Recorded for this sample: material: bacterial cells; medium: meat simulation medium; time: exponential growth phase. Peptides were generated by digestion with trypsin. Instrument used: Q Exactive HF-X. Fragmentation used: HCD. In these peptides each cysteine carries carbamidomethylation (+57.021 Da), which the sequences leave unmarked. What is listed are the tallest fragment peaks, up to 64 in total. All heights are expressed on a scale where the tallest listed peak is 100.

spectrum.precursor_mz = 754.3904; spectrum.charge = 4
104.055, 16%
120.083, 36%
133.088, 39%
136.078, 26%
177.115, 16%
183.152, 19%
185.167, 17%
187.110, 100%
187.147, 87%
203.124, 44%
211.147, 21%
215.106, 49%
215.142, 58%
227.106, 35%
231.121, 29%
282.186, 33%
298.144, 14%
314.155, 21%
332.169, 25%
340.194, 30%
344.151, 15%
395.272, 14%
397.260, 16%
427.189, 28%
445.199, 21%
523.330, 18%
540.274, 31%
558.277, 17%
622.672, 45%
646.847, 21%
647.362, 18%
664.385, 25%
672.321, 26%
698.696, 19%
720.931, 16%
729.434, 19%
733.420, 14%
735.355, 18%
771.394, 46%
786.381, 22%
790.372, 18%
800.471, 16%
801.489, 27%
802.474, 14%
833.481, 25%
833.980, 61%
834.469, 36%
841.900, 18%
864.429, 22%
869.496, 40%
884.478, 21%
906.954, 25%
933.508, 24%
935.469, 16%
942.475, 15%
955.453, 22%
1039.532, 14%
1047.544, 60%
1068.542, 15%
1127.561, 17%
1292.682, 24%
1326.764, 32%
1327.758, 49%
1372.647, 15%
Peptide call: DVETLYSIPLALQAQNMDQIVCDHLK, 0.99
PTMs: only the fixed ones | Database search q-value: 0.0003 | Stretches of unproven order: D1-V2, Y6-I8, P9-L10, L12-Q13, A14-Q15, N16-M17, D18-Q19, C22-D23, H24-K26
Labelled peaks:
m/z 104.055: immonium M
m/z 136.078: immonium Y
m/z 187.110: a2
m/z 215.106: b2
m/z 282.186: int PLA
m/z 344.151: b3
m/z 395.272: int IPLA
m/z 397.260: y3
m/z 427.189: b4-H2O
m/z 445.199: b4
m/z 523.330: int PLALQ
m/z 540.274: b5-H2O
m/z 558.277: b5
m/z 672.321: y5
m/z 698.696: y18 3+
m/z 771.394: y6
m/z 786.381: y13 2+
m/z 790.372: b7-H2O
m/z 841.900: y14-NH3 2+
m/z 884.478: y7
m/z 906.954: y15 2+
m/z 942.475: y16 2+
m/z 1047.544: y18 2+
m/z 1127.561: y9
m/z 1372.647: y11